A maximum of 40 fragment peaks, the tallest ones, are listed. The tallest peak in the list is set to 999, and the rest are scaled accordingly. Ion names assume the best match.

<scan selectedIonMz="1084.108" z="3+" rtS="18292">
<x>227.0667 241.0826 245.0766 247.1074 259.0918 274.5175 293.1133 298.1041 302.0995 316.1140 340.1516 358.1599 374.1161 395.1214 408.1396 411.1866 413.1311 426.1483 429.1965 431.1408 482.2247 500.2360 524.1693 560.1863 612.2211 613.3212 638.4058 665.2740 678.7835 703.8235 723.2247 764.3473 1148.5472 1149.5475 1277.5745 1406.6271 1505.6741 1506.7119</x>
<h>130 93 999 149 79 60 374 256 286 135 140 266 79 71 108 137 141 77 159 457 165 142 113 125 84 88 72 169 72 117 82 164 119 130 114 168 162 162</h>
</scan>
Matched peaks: [(426.1483, "y3 +DEY"), (612.2211, "y5 +GE"), (245.0766, "b2 +ED"), (358.1599, "b3 +L"), (429.1965, "b4 +A"), (500.2360, "b5 +A"), (613.3212, "b6 +L"), (1148.5472, "b10"), (1277.5745, "b11 +E"), (1406.6271, "b12 +E"), (703.8235, "b12++"), (1505.6741, "b13 +V"), (293.1133, "y2-H2O"), (408.1396, "y3-H2O"), (227.0667, "b2-H2O"), (340.1516, "b3-H2O"), (411.1866, "b4-H2O"), (482.2247, "b5-H2O"), (241.0826, "internal EE-H2O"), (259.0918, "internal EE"), (298.1041, "internal EGE-H2O"), (302.0995, "internal DEG"), (316.1140, "internal EGE"), (374.1161, "internal EDE"), (431.1408, "internal DEGE"), (1149.5475, "b10 13C")]
Assignment: EDLAALEKDYEEVGTDSVDDEGEEGEDEY (90%)
Mods: none
Formula: C134H196N30O64
Share of listed intensity explained: 79%
Bonds covered: 11 of 28
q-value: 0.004

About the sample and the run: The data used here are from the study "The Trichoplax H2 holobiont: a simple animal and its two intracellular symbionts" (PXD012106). Taxon: Trichoplax sp. H2. Sample conditions: material: whole animals. enzyme=trypsin. For these measurements the instrument was Q Exactive and fragmentation was done by HCD.